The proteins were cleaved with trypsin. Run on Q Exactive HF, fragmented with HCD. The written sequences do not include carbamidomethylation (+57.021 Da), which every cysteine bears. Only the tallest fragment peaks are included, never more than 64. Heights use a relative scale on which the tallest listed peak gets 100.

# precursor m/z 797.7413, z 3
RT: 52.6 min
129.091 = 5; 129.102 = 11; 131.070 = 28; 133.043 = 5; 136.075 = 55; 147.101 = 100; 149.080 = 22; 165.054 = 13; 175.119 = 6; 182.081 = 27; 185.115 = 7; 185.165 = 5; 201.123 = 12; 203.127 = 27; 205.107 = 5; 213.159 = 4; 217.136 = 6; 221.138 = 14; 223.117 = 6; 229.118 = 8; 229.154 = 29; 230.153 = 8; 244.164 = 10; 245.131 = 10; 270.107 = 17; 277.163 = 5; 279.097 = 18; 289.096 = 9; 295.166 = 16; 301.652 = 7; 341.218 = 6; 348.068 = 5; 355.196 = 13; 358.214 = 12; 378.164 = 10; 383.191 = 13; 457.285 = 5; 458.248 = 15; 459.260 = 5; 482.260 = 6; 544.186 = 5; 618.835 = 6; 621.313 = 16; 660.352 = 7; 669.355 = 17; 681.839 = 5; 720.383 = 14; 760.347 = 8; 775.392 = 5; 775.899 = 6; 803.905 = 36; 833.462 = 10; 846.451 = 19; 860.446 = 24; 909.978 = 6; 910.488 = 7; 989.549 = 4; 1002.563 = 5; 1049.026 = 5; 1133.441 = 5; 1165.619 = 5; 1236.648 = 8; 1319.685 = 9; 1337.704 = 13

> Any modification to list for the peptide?
Modifications to report: none.

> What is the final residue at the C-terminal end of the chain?
Tyrosine (Y)

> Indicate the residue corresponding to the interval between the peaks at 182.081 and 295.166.
With a residue mass of 113.084, leucine or isoleucine (L/I) matches the gap of 113.085.

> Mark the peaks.
y1: 182.081
y2: 295.166
b2: 245.131
b3: 358.214
b4: 457.285
b9: 1002.563
b10: 1165.619
b11: 1236.648
b11^2: 618.835
b12: 1337.704
b12^2: 669.355
b14^2: 775.392
b15^2: 803.905
b16^2: 860.446
b17^2: 909.978
b19^2: 1049.026
b12-H2O: 1319.685
b12-H2O^2: 660.352
a2: 217.136
int PDG: 270.107
int VYD: 378.164
int PDGL: 383.191
int PDGLV: 482.260
immonium Y: 136.075
b14^2 13C: 775.899
b17^2 13C: 910.488

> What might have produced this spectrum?
LMLVLHGTHYATPDGLVYDLY
Probability correct: 99%